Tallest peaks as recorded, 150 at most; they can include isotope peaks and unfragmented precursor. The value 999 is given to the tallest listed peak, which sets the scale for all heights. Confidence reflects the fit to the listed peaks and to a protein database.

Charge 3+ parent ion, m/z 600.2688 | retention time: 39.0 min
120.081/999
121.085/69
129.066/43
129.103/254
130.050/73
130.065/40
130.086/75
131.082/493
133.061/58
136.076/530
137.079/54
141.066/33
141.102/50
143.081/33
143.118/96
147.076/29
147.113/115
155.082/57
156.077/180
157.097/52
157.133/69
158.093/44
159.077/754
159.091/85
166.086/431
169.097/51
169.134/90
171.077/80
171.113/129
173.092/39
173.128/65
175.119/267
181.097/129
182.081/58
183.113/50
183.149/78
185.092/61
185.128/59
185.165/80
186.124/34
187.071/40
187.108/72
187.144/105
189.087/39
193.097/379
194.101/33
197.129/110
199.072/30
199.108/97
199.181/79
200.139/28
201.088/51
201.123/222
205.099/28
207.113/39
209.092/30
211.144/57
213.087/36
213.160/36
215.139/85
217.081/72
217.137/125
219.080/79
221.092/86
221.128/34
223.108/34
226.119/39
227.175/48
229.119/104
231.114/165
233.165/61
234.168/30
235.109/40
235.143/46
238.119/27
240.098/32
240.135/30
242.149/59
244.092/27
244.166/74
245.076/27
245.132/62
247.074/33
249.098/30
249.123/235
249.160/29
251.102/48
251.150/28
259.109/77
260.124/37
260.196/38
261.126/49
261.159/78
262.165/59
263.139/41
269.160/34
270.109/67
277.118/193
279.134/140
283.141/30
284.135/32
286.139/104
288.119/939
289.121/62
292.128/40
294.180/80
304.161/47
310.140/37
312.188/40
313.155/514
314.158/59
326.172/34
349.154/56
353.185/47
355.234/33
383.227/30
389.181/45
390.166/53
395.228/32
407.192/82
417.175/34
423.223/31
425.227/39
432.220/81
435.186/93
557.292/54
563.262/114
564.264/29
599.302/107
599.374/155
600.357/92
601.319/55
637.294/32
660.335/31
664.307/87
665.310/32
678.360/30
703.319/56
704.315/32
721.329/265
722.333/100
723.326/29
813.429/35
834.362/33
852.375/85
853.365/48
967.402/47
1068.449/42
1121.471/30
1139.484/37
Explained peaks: y1 +R at 175.119, y2 +E at 304.161, y3 +Q at 432.220, y4 +M at 563.262, y5 +T at 664.307, y6 +G at 721.329, y7 +M at 852.375, y8 +D at 967.402, y9 +T at 1068.449, y10 +A at 1139.484, b2 +GY at 221.092, b3 +Q at 349.154, b6 +PTL at 660.335, y1-NH3 at 158.093, y6-H2O at 703.319, y7-H2O at 834.362, y10-H2O at 1121.471, a2 at 193.097, imm. Y at 136.076, imm. Y isotope at 137.079, a2 isotope at 194.101, y4 isotope at 564.264, y5 isotope at 665.310, y6 isotope at 722.333
Suggested sequence: GYQPTLATDMGTMQER
Probability: 90%
Elemental formula: C74H119N21O27S2; Theoretical neutral mass: 1797.8026 Da; Precursor mass error: -10.0 ppm; Bonds covered: 12 of 15; Termini: one end was not made by the enzyme

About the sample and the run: Biological source: Mus musculus. Conditions of this sample: material: kidney mitochondrial membranes; genotype: Ndufs4 knockout (-/-); health: Leigh syndrome model; time: age 4-5 weeks. The proteins were cleaved with trypsin. The instrument in this experiment was Q Exactive HF; ions were fragmented by HCD.